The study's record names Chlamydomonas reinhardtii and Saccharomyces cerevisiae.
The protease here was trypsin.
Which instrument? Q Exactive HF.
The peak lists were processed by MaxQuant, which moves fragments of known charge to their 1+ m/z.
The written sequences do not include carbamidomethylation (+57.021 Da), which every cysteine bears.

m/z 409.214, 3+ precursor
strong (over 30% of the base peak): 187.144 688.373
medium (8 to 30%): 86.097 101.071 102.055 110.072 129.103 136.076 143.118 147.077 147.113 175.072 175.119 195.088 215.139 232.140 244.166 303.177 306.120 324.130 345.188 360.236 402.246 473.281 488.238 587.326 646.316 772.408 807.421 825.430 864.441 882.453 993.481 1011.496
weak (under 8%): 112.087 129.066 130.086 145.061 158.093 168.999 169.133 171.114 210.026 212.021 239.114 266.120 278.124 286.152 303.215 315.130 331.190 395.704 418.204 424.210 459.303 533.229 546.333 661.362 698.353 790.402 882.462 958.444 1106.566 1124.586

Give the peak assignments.
y1 = 175.119, y2 = 303.177, y3 = 402.246, y4 = 473.281, y5 = 587.326, y6 = 688.373, y7 = 825.430, y8 = 882.453, y9 = 1011.496, y10 = 1124.586, b2 = 215.139, y1-NH3 = 158.093, y2-NH3 = 286.152, y7-H2O = 807.421, y8-H2O = 864.441, y9-H2O = 993.481, y10-H2O = 1106.566, a2 = 187.144, int. AV-CO = 143.118, int. AV = 171.114, int. GH = 195.088, int. HT = 239.114, int. EGH-H2O = 306.120, int. EGH = 324.130, immonium L/I = 86.097, immonium Q = 101.071, immonium E = 102.055, immonium H = 110.072, immonium R-NH3 = 112.087

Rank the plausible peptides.
  TLEGHTNAVQR: 0.99

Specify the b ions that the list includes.
b2.

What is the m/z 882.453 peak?
The peak at m/z 882.453 is assigned to y8, which represents the last 8 residues (GHTNAVQR), charge 1+.

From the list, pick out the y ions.
y1, y2, y3, y4, y5, y6, y7, y8, y9 and y10.